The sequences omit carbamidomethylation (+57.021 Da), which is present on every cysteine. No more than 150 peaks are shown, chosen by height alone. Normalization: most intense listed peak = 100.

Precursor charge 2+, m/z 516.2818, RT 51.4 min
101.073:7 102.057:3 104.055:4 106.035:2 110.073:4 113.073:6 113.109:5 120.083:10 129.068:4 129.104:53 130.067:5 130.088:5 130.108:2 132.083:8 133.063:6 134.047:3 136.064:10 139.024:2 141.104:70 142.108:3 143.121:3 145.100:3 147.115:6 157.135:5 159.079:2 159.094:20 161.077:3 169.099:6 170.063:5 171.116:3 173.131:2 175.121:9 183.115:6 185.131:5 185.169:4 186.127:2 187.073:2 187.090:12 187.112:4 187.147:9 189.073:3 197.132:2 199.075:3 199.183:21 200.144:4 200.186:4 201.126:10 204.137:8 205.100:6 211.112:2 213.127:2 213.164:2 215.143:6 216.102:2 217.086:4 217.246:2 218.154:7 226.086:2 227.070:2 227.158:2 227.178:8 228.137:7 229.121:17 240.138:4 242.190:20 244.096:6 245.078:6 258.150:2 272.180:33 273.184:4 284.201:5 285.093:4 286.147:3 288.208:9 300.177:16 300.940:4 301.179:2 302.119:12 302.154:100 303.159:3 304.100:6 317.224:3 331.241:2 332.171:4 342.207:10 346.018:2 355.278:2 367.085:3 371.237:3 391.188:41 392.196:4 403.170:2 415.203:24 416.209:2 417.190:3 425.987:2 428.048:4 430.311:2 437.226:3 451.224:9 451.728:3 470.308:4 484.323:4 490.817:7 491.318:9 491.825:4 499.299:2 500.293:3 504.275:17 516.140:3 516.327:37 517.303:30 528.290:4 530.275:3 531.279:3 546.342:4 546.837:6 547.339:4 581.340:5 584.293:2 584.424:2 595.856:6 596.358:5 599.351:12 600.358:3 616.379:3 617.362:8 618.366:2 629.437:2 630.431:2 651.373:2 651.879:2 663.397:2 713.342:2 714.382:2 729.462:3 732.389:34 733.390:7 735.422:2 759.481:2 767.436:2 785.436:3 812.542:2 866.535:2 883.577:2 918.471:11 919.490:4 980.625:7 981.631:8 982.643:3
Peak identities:
102.057  imm(E)
134.047  y1
159.094  imm(W)
245.078  y2-H2O
272.180  a2
273.184  a2 13C
300.177  y5-H2O++
342.207  internal-DII
355.278  internal-IIK
371.237  internal-IKE
391.188  y3
415.203  b3
416.209  b3 13C
451.224  y7-NH3++
451.728  y7-NH3++ 13C
470.308  internal-DIIK
484.323  internal-IIKE
500.293  a4
504.275  y4
528.290  b4
599.351  y5-H2O
600.358  y5-H2O 13C
617.362  y5
618.366  y5 13C
714.382  y6-H2O
732.389  y6
733.390  y6 13C
918.471  y7
Sequence: IWDIIKED (0.99)
PTMs: none
Chemical formula: C48H74N10O15
Bond coverage: 6 of 7
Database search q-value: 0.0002
Protein match: Putative HTH-type transcriptional regulator AnsR (BTBSAS_10023, A0A1D2KSM2)
Organism: Brochothrix thermosphacta

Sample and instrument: The sample: material: bacterial cells; medium: meat simulation medium; time: exponential growth phase. The digest was prepared with trypsin. The mass spectrometer used was Q Exactive HF-X, with HCD as the fragmentation method.